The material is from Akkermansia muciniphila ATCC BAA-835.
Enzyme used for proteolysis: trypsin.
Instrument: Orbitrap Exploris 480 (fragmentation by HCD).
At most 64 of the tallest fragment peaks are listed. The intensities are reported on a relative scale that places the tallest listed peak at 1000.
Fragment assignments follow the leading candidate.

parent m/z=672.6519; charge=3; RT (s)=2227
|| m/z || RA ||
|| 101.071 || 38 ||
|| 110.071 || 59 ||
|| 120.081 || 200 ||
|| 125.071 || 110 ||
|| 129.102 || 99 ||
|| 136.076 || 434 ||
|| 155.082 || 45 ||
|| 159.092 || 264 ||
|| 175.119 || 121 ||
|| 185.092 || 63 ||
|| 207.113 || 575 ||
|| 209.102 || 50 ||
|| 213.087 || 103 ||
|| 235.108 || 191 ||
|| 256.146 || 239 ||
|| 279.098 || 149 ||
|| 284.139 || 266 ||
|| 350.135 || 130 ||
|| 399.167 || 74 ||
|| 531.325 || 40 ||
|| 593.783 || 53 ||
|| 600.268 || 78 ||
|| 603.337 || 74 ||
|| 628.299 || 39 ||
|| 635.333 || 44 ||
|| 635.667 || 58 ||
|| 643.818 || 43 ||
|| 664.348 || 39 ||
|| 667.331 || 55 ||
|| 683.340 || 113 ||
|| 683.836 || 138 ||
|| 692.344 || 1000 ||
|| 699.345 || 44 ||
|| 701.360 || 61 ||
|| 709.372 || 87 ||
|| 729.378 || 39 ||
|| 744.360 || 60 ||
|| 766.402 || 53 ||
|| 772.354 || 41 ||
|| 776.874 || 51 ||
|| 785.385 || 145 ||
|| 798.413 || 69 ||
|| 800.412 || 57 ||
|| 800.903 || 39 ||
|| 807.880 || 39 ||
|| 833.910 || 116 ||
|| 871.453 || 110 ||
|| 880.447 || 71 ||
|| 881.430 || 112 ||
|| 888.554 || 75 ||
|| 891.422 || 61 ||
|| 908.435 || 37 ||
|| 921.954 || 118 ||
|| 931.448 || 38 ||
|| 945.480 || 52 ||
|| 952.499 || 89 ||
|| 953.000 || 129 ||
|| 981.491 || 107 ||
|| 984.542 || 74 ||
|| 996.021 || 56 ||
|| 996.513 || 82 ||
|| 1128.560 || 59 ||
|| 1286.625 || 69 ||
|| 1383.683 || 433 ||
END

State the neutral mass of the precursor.
Evaluating 3 × (m/z − 1.00728) gives 2014.934 Da.

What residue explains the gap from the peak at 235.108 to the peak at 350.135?
The gap equals 115.027 and corresponds to aspartate (D), which has a residue mass of 115.027.

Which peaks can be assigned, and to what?
y4 603.337, y5 +Y 766.402, y6 +N 880.447, y7 +T 981.491, y8 +F 1128.560, y10 +GT 1286.625, y10^2 643.818, y11 +P 1383.683, y11^2 692.344, y12^2 +W 785.385, y13^2 +P 833.910, y14^2 +D 891.422, b2 +AY 235.108, b3 +D 350.135, y1-H2O 129.102, y11-H2O^2 683.340, y11-NH3^2 683.836, y12-NH3^2 776.874, a2 207.113, PG internal 155.082, DP-CO internal 185.092, DP internal 213.087, PW-CO internal 256.146, YD internal 279.098, PW internal 284.139, DPW internal 399.167, immonium F 120.081, immonium Y 136.076, immonium W 159.092

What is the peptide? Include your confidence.
AYDPWPGTFTNYWNRK
Reliability: 99%
Probably co-isolated: KDVTADVAALLAAQSPSVQKEFEQGKDVGSIR (5+), giving y1 175.119, y5 531.325, b7 729.378, b8 800.412, b9 871.453, b10 984.542